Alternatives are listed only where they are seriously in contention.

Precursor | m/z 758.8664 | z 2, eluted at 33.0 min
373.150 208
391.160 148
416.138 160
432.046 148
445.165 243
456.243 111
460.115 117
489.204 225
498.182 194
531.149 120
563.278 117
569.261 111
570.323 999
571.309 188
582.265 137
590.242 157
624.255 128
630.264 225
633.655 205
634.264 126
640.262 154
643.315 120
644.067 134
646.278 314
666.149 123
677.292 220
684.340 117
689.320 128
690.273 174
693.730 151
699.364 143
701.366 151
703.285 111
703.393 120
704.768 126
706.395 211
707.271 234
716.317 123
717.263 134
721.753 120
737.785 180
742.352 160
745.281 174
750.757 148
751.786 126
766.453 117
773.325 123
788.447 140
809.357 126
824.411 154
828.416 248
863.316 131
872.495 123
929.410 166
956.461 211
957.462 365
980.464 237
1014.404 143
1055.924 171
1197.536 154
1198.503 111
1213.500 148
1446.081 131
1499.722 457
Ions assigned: 570.323 y5 | 699.364 y6 | 828.416 y7 | 956.461 y8 | 391.160 b3 | 689.320 b6 | 456.243 y4-NH3 | 373.150 b3-H2O | 445.165 b4-NH3 | 929.410 b8-H2O
Peptide call: QDFAVQEEPPTQK
Est. probability: 90%
Could also be: none in contention
Modifications: none
Molecular formula: C66H101N17O24
Calculated monoisotopic mass: 1515.7205 Da
Mass error: -1.5 ppm
Cleavages seen: 5 of 12
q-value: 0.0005
Observed mass: 1515.718 Da
Order not fixed by the main ion series: Q1-F3, A4-V5, P9-K13

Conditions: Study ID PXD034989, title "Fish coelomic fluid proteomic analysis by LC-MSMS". Peptides were produced with trypsin as the protease. Instrument for these spectra: timsTOF Pro.